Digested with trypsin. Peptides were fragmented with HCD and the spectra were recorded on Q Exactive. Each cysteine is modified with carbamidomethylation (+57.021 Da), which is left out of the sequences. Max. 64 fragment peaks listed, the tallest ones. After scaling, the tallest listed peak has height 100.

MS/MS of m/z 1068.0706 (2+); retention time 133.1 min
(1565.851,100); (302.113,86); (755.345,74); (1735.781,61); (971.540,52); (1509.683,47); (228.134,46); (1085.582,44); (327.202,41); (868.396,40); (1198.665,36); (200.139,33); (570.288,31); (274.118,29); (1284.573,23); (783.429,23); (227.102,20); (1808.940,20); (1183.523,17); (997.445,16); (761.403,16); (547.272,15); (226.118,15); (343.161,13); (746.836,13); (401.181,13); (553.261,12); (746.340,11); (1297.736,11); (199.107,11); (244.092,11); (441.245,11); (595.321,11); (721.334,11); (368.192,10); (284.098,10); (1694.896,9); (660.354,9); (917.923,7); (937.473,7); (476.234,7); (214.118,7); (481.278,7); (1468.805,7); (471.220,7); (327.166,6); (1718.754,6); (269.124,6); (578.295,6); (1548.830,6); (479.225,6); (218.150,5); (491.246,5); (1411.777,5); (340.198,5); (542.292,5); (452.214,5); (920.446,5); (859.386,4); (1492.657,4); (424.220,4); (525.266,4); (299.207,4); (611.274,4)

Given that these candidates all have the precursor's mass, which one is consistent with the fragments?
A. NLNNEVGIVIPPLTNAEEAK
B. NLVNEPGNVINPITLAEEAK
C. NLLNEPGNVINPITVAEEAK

Pick B, NLVNEPGNVINPITLAEEAK. Looking at matched b and y ions, we get 4 for A, 20 for B and 4 for C.

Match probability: 99%
Fragment ions: 1565.85 = y15, 971.54 = y9, 228.13 = b2, 1085.58 = y10, 327.20 = b3, 1198.67 = y11, 200.14 = a2, 570.29 = b5, 783.43 = y15^2, 227.10 = EP internal, 1808.94 = y17, 761.40 = y7, 547.27 = y5, 343.16 = VNE internal, 553.26 = b5-17, 1297.74 = y12, 199.11 = EP-28 internal, 244.09 = NE internal, 441.25 = b4, 595.32 = PGNVIN internal, 368.19 = PGNV internal, 1694.90 = y16, 660.35 = y6, 937.47 = b9, 476.23 = y4, 214.12 = VN internal, 481.28 = PGNVI internal, 1468.81 = y14, 269.12 = PGN internal, 1548.83 = y15-17, 218.15 = y2, 1411.78 = y13, 542.29 = a5, 920.45 = b9-17, 424.22 = b4-17, 299.21 = a3